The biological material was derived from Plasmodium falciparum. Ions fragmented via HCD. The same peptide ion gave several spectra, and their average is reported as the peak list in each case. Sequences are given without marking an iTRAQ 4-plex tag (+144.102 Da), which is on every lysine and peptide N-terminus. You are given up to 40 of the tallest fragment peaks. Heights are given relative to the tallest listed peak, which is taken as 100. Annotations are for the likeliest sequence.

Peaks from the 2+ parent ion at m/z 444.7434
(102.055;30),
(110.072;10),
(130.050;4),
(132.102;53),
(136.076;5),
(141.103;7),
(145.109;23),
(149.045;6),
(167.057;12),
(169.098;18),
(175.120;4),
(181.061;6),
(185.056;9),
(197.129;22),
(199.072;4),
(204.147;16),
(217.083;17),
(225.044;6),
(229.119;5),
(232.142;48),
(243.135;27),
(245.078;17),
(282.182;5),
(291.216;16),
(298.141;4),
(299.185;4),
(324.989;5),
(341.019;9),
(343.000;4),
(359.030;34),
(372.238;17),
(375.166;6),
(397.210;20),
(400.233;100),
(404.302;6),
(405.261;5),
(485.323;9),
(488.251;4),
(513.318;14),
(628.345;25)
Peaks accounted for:
132.102	y1
232.142	b1
400.233	b3
513.318	b4
628.345	b5
243.135	y2-H2O
204.147	a1
372.238	a3
485.323	a4
141.103	int(PA-CO)
169.098	int(PA)
217.083	int(DE-CO)
229.119	int(ID)
245.078	int(DE)
282.182	int(PAI)
397.210	int(PAID)
102.055	imm. E
145.109	tag ion
Candidate: SPAIDEL (99%)
PTMs: only the fixed ones; Elemental formula: C36[13C]3H65N8[15N]O14; Calculated mass: 887.4722 Da; Intensity explained: 71%; Order not fixed by the main ion series: P2-A3